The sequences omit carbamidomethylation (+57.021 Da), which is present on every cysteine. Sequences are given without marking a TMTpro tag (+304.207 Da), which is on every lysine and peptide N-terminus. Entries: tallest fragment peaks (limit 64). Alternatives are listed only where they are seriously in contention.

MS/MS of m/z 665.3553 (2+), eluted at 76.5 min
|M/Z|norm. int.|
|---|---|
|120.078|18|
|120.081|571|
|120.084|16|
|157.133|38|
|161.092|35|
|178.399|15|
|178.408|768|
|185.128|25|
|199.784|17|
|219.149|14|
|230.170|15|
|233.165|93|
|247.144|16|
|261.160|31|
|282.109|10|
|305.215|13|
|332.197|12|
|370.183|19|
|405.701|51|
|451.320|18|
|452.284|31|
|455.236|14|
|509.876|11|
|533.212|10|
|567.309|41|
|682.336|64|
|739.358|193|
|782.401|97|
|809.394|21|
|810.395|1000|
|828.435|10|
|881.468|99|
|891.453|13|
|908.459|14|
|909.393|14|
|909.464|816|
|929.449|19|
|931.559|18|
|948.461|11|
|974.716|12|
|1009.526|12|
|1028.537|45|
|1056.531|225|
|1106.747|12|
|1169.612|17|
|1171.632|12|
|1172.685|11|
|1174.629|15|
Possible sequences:
1. FDDGAVFLAA | 0.99
Modified residues: only the fixed ones | Calculated mass: 1328.6937 Da | Error: +1.8 ppm | Backbone bonds with an ion: 8 of 9 | Organism: Homo sapiens | Cleavage: one end was not made by the enzyme | Stretches of unproven order: none
Identified fragments: immonium F (120.081); int. LA-28 (157.133); y2 (161.092); int. LA (185.128); int. VF-28 (219.149); int. FL-28 (233.165); int. VF (247.144); int. FL (261.160); cleaved tag (305.215); int. FLA (332.197); b1 (452.284); b2 (567.309); b3 (682.336); b4 (739.358); a5 (782.401); b5 (810.395); a6 (881.468); b6-18 (891.453); b6 (909.464); a7 (1028.537); b7 (1056.531); b8 (1169.612)

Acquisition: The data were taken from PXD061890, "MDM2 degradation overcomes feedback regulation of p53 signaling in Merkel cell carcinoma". Organism(s): Homo sapiens. Digestion protease: trypsin. Peptides were fragmented with HCD and the spectra were recorded on Orbitrap Fusion Lumos.